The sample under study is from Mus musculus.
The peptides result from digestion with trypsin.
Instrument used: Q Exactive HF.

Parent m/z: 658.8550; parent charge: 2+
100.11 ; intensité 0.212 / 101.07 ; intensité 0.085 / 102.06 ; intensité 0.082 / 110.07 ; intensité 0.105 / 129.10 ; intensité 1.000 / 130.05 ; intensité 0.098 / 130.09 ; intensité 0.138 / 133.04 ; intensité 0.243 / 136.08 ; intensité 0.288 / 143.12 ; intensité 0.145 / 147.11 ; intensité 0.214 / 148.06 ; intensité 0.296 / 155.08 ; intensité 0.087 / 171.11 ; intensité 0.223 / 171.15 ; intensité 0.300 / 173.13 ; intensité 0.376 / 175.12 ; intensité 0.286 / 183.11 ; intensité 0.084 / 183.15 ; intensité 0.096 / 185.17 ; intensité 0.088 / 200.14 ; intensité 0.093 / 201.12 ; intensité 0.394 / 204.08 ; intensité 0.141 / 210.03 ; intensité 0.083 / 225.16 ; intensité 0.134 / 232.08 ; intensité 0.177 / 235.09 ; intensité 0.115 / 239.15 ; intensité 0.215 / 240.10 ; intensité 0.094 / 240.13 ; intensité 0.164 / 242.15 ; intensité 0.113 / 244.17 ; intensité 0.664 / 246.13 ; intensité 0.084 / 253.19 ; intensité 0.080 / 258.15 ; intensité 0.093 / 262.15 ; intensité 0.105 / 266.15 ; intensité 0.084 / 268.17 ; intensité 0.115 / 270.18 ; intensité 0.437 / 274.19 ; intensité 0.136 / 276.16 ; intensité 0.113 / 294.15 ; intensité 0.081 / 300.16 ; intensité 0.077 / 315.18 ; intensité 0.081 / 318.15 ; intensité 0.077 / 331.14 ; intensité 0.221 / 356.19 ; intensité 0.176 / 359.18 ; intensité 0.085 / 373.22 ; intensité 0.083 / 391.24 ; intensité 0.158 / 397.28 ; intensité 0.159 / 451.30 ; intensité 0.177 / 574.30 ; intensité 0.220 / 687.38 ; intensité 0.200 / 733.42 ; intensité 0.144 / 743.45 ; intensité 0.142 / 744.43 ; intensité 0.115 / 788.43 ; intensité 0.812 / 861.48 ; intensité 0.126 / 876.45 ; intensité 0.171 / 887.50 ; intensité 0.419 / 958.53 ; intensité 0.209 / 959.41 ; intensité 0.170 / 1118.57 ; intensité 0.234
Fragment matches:
175.12	y1
373.22	y3
574.30	y5
687.38	y6
788.43	y7
887.50	y8
958.53	y9
1118.57	y10
359.18	b3
356.19	y3-NH3
171.15	a2
331.14	int VC(+57.02)A
133.04	Imm-C(cam)
Candidates, best first:
1. VVC(+57.02)AVTISNPTR, almost certain
Modified residues: carbamidomethylation on C3
Elemental formula: C55H97N17O18S
Monoisotopic mass: 1315.6918 Da
Cleavages seen: 8 of 11
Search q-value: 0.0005
Neutral mass: 1315.695 Da
Residues whose order the peaks leave open: S8-N9, P10-T11